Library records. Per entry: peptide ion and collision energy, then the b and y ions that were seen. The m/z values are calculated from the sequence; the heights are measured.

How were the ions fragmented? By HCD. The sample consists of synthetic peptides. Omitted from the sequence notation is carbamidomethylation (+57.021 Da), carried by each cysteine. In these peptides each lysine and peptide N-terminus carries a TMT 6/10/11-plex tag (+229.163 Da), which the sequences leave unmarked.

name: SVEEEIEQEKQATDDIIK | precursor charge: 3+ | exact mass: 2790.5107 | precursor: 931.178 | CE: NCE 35
317.202 330 (b1+)
376.276 1000 (y1+)
416.271 200 (b2+)
489.360 320 (y2+)
545.313 300 (b3+)
602.444 460 (y3+)
674.356 280 (b4+)
717.471 350 (y4+)
745.453 220 (y9++)
803.398 530 (b5+)
809.974 60 (y10++)
830.446 260 (b10++)
832.498 140 (y5+)
874.004 90 (y11++)
894.475 240 (b11++)
916.482 360 (b6+)
929.994 130 (b12++)
933.545 220 (y6+)
938.525 110 (y12++)
980.517 50 (b13++)
995.067 80 (y13++)
1004.583 240 (y7+)
1038.031 220 (b14++)
1045.525 320 (b7+)
1059.588 90 (y14++)
1095.544 590 (b15++)
1124.110 50 (y15++)
1132.641 110 (y8+)
1152.086 110 (b16++)
1173.584 150 (b8+)
1188.631 90 (y16++)
1208.628 90 (b17++)
1302.626 230 (b9+)
1659.884 70 (b10+)
1787.943 40 (b11+)
$$$$

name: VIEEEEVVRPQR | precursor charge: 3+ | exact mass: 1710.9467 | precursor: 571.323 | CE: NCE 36
175.119 828 (y1+)
200.619 16 (y3++)
278.669 31 (y4++)
303.178 31 (y2+)
328.204 31 (y5++)
329.239 562 (b1+)
377.738 984 (y6++)
400.230 891 (y3+)
442.259 906 (y7++)
442.323 516 (b2+)
506.780 781 (y8++)
556.331 78 (y4+)
635.823 266 (y10++)
655.400 78 (y5+)
656.869 328 (b9++)
692.365 1000 (y11++)
700.408 1000 (b4+)
705.396 62 (b10++)
754.468 62 (y6+)
769.425 875 (b11++)
829.450 844 (b5+)
883.511 31 (y7+)
958.493 891 (b6+)
1012.553 31 (y8+)
1057.562 156 (b7+)
1141.596 16 (y9+)
1156.630 16 (b8+)
$$$$

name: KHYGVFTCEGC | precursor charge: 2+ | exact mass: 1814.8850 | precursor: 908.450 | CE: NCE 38
179.048 680 (y1+)
236.070 208 (y2+)
522.324 1000 (b5++)
525.143 69 (y4+)
587.428 639 (b1+)
595.858 847 (b6++)
646.382 167 (b7++)
724.487 278 (b2+)
726.397 125 (b8++)
790.918 125 (b9++)
819.429 125 (b10++)
887.550 125 (b3+)
944.572 278 (b4+)
1043.640 208 (b5+)
1190.709 111 (b6+)
$$$$

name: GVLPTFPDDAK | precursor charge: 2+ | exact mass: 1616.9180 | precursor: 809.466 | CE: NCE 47
287.192 1000 (b1+)
376.276 150 (y1+)
386.260 860 (b2+)
447.313 280 (y2+)
499.344 250 (b3+)
562.340 80 (y3+)
596.397 20 (b4+)
677.367 20 (y4+)
697.445 20 (b5+)
774.419 60 (y5+)
$$$$

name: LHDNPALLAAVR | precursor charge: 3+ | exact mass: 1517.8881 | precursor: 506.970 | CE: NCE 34
175.119 100 (y1+)
240.660 90 (b2++)
274.187 20 (y2+)
298.174 190 (b3++)
343.254 80 (b1+)
345.224 80 (y3+)
355.195 1000 (b4++)
403.722 450 (b5++)
405.763 80 (y8++)
416.262 300 (y4+)
439.240 300 (b6++)
480.313 60 (b2+)
495.782 40 (b7++)
529.346 440 (y5+)
595.340 140 (b3+)
642.430 510 (y6+)
709.383 260 (b4+)
713.467 150 (y7+)
810.520 160 (y8+)
877.473 20 (b6+)
924.562 10 (y9+)
$$$$

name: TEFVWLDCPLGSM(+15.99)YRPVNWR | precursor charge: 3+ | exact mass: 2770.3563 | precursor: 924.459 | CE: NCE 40
175.119 400 (y1+)
331.218 200 (b1+)
336.185 20 (y5++)
361.198 70 (y2+)
414.235 20 (y6++)
460.260 550 (b2+)
475.241 50 (y3+)
495.767 70 (y7++)
607.329 770 (b3+)
671.362 510 (y5+)
706.397 1000 (b4+)
826.395 30 (y13++)
892.477 460 (b5+)
990.527 30 (y7+)
1005.561 120 (b6+)
1051.008 50 (b15++)
1120.588 430 (b7+)
1280.618 90 (b8+)
1281.616 50 (y10+)
$$$$

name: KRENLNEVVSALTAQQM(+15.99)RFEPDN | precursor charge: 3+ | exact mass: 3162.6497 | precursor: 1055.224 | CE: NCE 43
133.061 40 (y1+)
248.088 70 (y2+)
345.140 200 (y3+)
372.268 30 (b2++)
436.790 50 (b3++)
493.811 80 (b4++)
550.353 50 (b5++)
587.428 130 (b1+)
607.375 250 (b6++)
671.896 1000 (b7++)
721.430 390 (b8++)
770.964 300 (b9++)
777.353 50 (y6+)
814.480 230 (b10++)
849.999 270 (b11++)
906.541 80 (b12++)
957.065 90 (b13++)
992.583 30 (b14++)
1056.613 40 (b15++)
1213.742 30 (b6+)
1342.784 60 (b7+)
$$$$

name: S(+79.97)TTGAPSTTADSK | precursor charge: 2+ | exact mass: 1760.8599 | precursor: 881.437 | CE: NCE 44
376.276 240 (y1+)
397.169 110 (b1+)
463.308 1000 (y2+)
518.280 20 (y8++)
578.335 170 (y3+)
649.372 130 (y4+)
656.285 30 (b4+)
727.323 30 (b5+)
750.419 100 (y5+)
851.467 60 (y6+)
938.499 50 (y7+)
1035.552 190 (y8+)
1106.589 20 (y9+)
1163.611 30 (y10+)
1264.658 10 (y11+)
$$$$

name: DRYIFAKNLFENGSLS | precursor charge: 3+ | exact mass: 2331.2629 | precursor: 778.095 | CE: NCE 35
106.050 129 (y1+)
219.134 343 (y2+)
251.153 171 (b2++)
332.684 100 (b3++)
345.197 429 (b1+)
389.226 71 (b4++)
462.761 71 (b5++)
676.908 200 (b7++)
733.930 514 (b8++)
777.446 1000 (b4+)
790.472 614 (b9++)
864.006 357 (b10++)
928.527 671 (b11++)
985.549 457 (b12++)
995.551 86 (b6+)
1014.059 500 (b13++)
1057.575 414 (b14++)
$$$$

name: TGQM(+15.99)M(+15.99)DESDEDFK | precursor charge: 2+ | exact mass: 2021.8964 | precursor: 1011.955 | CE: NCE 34
331.218 200 (b1+)
376.276 280 (y1+)
388.239 90 (b2+)
516.298 180 (b3+)
523.344 1000 (y2+)
638.371 110 (y3+)
663.333 40 (b4+)
767.414 240 (y4+)
882.441 50 (y5+)
925.396 40 (b6+)
969.473 90 (y6+)
1054.438 10 (b7+)
1098.515 120 (y7+)
1213.542 30 (y8+)
1256.497 10 (b9+)
1500.567 10 (b11+)
$$$$

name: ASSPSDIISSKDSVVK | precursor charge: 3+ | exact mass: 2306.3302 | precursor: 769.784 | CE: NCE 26
301.207 220 (b1+)
376.276 400 (y1+)
388.239 120 (b2+)
475.271 240 (b3+)
475.344 180 (y2+)
567.368 40 (y6++)
574.413 60 (y3+)
610.884 130 (y7++)
654.400 250 (y8++)
661.445 530 (y4+)
710.942 110 (y9++)
766.440 230 (b11++)
767.484 900 (y10++)
774.383 530 (b6+)
776.472 110 (y5+)
823.954 1000 (b12++)
867.470 100 (b13++)
887.467 140 (b7+)
917.040 590 (y13++)
960.556 160 (y14++)
966.538 380 (b15++)
1000.551 90 (b8+)
1004.072 350 (y15++)
1307.793 70 (y8+)
$$$$